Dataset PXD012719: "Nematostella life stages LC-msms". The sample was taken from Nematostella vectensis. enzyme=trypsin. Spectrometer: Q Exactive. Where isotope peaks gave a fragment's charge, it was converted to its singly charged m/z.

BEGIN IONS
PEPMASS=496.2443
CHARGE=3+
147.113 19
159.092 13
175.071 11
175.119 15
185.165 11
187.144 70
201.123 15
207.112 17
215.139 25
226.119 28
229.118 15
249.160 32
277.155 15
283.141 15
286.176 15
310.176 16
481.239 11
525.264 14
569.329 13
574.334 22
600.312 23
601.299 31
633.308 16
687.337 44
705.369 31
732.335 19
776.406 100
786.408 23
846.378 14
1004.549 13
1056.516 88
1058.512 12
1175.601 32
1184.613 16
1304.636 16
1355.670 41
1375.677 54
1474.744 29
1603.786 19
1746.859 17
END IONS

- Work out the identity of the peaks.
  147.113 = y1; 310.176 = y2; 601.299 = y4; 732.335 = y5; 846.378 = y6; 1056.516 = y8; 1184.613 = y9; 1355.670 = y11

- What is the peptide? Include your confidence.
  MGNKPLNMYQYK - firm, 99%